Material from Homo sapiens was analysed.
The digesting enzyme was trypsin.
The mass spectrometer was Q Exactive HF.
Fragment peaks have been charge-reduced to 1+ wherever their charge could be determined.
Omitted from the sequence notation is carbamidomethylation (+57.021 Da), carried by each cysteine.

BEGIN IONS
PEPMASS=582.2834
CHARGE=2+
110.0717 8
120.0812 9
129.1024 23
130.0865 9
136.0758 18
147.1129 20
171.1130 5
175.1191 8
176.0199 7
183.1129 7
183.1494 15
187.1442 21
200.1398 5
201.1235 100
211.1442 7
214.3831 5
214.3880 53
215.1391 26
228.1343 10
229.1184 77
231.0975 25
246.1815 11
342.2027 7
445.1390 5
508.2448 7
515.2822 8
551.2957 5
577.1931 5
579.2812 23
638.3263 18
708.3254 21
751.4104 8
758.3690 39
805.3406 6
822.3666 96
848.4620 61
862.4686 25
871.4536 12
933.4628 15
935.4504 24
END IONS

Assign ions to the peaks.
m/z 147.1129: y1 +K
m/z 246.1815: y2 +V
m/z 508.2448: y4 +M[+15.9949]D
m/z 579.2812: y5 +A
m/z 708.3254: y6 +E
m/z 822.3666: y7 +N
m/z 935.4504: y8 +I
m/z 229.1184: b2 +DL
m/z 342.2027: b3 +I
m/z 129.1024: y1-H2O
m/z 130.0865: y1-NH3
m/z 515.2822: y5-CH4SO
m/z 758.3690: y7-CH4SO
m/z 805.3406: y7-NH3
m/z 871.4536: y8-CH4SO
m/z 201.1235: a2
m/z 200.1398: IN-CO internal
m/z 228.1343: IN internal

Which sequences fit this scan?
- DLINEAM[+15.9949]DVK	99%

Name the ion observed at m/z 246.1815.
The ion observed at m/z 246.1815 is y2. It represents the last 2 residues (VK), charge 1+.

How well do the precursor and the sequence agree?
Expected m/z 582.2843; deviation -1.5 ppm.

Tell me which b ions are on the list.
b2 and b3.